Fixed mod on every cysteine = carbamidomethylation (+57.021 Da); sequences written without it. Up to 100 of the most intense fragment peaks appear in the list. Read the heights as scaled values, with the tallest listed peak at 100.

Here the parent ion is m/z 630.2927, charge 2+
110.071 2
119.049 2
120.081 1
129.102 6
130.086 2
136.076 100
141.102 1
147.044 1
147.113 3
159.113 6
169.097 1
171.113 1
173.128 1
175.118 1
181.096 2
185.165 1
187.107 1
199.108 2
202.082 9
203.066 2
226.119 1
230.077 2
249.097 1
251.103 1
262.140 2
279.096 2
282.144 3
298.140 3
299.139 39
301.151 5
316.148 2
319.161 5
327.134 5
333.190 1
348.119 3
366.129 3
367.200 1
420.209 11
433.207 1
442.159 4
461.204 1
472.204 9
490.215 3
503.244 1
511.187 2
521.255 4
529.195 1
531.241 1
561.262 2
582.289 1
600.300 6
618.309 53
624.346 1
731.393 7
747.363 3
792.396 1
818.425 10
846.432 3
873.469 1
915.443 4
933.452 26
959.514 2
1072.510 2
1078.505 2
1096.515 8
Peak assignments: 129.102 [y1-H2O], 130.086 [y1-NH3], 136.076 [immonium Y], 147.113 [y1], 171.113 [internal PT-CO], 181.096 [internal PT-H2O], 199.108 [internal PT], 203.066 [internal DS], 251.103 [internal YD-CO], 262.140 [y2], 279.096 [internal YD], 298.140 [internal DSL-H2O], 299.139 [a2], 301.151 [y3-H2O], 316.148 [internal DSL], 319.161 [y3], 327.134 [b2], 348.119 [internal YDS-H2O], 366.129 [internal YDS], 420.209 [y4], 442.159 [b3], 472.204 [internal PTTGD], 503.244 [y5-H2O], 511.187 [b4-H2O], 521.255 [y5], 529.195 [b4], 600.300 [y6-H2O], 618.309 [y6], 731.393 [y7], 818.425 [y8], 915.443 [y9-H2O], 933.452 [y9], 1078.505 [y10-H2O], 1096.515 [y10]
Leading candidate: YYDSLPTTGDK, probability 99%
Mods: none
Chemical formula: C56H82N12O21
Calculated mass: 1258.5717 Da
Intensity explained: 85%
Backbone bonds with an ion: 10 of 10

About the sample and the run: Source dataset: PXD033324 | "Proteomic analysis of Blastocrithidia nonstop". Recorded for this sample: organism: Blastocrithidia nonstop; strain: p57; material: cells; extract: tryptic peptides (FASP). The peptides result from digestion with trypsin. Instrument: LTQ Orbitrap Elite (fragmentation by HCD).